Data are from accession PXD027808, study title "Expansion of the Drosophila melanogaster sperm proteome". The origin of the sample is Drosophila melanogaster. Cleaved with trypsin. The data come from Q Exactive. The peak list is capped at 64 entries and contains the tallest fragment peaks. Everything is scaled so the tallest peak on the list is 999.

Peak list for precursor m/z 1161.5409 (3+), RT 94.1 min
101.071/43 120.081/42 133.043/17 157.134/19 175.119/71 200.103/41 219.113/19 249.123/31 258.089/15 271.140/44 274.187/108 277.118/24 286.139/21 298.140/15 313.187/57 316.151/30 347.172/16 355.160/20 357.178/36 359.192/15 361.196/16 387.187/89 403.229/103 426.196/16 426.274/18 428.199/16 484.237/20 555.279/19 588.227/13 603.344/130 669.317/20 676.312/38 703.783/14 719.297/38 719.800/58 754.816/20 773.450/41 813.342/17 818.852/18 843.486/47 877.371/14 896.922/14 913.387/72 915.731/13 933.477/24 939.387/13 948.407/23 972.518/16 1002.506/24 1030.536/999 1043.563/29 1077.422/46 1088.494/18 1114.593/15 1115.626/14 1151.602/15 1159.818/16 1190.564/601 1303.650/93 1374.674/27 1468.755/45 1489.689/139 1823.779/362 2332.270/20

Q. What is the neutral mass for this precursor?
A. 3481.601 Da = 3 × (m/z − 1.00728).

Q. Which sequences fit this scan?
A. LSDAPANC(+57.02)M(+15.99)TPTMFAQAAVDALC(+57.02)PC(+57.02)GITVEVR
Assignment confidence: 85%
Close rivals: LSDAPANC(+57.02)MTPTM(+15.99)FAQAAVDALC(+57.02)PC(+57.02)GITVEVR (prob. 5%)

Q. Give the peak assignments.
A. {"y1": 175.119, "y2": 274.187, "y3": 403.229, "y5": 603.344, "y7": 773.450, "y8": 933.477, "y9": 1030.536, "y10": 1190.564, "y11": 1303.650, "y12": 1374.674, "y13": 1489.689, "b3": 316.151, "b4": 387.187, "b5": 484.237, "b6": 555.279, "b7": 669.317, "b10": 1077.422, "b17": 1823.779, "b3-18": 298.140, "a4": 359.192, "internal AQ": 200.103, "internal FA": 219.113, "internal C(+57.02)P": 258.089, "internal AQA": 271.140, "internal AVD": 286.139, "internal FAQ": 347.172, "internal DAPA": 355.160, "internal AAVD": 357.178, "internal PTMFAQ": 676.312, "Imm-Q": 101.071, "Imm-F": 120.081, "Imm-C(cam)": 133.043}

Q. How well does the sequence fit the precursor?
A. From the calculated m/z, 1161.5342, an error of +5.7 ppm follows.